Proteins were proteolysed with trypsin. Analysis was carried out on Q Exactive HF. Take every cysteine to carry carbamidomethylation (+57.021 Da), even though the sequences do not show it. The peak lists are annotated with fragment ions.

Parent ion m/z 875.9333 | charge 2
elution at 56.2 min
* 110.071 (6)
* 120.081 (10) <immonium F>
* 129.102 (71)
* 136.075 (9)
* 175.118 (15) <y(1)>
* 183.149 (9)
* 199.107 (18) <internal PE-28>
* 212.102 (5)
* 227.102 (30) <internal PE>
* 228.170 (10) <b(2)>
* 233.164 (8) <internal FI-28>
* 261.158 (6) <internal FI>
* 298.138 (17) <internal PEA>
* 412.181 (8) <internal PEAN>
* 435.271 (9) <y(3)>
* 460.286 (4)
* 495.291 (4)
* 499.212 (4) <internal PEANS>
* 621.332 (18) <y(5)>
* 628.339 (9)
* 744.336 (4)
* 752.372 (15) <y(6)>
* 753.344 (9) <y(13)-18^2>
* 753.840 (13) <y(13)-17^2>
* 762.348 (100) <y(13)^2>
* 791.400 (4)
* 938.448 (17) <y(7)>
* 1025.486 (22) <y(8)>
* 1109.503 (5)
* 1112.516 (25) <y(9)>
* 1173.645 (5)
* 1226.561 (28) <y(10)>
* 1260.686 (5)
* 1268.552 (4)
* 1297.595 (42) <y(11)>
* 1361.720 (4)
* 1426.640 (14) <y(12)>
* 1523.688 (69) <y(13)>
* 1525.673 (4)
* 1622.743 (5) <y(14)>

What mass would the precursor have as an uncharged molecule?
Taking the proton mass 1.00728 off the m/z and then multiplying by 2 gives 1749.852 Da.

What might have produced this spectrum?
KVPEANSSWMGEFIR [secure]

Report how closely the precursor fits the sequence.
The theoretical value, m/z 875.9327, yields a relative error of +0.7 ppm.

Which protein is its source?
Acetyltransferase component of pyruvate dehydrogenase complex (LOC116297632, A0A6P8I1U6, Actinia tenebrosa), residues 340 to 354.

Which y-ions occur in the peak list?
y1, y3, y5, y6, y7, y8, y9, y10, y11, y12, y13 and y14.

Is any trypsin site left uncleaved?
1 in total, after K1.